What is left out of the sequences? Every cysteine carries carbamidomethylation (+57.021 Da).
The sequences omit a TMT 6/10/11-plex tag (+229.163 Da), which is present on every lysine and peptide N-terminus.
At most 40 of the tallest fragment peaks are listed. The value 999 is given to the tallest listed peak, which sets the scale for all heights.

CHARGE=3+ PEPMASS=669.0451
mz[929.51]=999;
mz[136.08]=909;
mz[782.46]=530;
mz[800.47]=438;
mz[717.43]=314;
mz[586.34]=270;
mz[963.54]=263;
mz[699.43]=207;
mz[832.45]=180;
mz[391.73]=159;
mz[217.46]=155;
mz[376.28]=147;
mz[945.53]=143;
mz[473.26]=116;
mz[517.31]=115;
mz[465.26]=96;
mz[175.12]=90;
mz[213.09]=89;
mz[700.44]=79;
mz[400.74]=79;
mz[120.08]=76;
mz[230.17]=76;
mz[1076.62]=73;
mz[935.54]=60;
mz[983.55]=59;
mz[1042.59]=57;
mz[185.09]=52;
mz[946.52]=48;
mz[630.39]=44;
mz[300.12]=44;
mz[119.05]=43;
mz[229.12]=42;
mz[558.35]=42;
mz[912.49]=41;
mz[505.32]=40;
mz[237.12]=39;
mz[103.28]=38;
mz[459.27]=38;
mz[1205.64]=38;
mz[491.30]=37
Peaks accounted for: 175.12 (y1 +R), 517.31 (y4 +TQL), 630.39 (y5 +L), 717.43 (y6 +S), 832.45 (y7 +D), 929.51 (y8 +P), 465.26 (y8^2), 1042.59 (y9 +L), 1205.64 (y10 +Y), 473.26 (b2 +EN), 586.34 (b3 +L), 699.43 (b4 +L), 800.47 (b5 +T), 963.54 (b6 +Y), 1076.62 (b7 +L), 912.49 (y8-NH3), 782.46 (b5-H2O), 945.53 (b6-H2O), 558.35 (a3), 935.54 (a6), 185.09 (PD-CO internal), 213.09 (PD internal), 300.12 (PDS internal), 136.08 (Imm-Y), 230.17 (whole tag)
Top hit: ENLLTYLPDSLTQLR - 0.99
Molecular formula: C87[13C]4H150N21[15N]O28
Monoisotopic mass: 2004.1094 Da
Share of listed intensity explained: 83%
Cleavages seen: 11 of 14
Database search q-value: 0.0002
Precursor neutral mass: 2004.113 Da
Residues the ladder does not order: E1-N2, T12-L14

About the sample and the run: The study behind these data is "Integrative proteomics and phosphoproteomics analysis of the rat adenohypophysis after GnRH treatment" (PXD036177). Biological source: Rattus norvegicus. Experimental condition: material: adenohypophysis; multiplexed conditions: negative control and GnRH (gonadorelin) treated. The protease used was trypsin. Fragmentation was carried out by HCD, with Q Exactive HF as the instrument.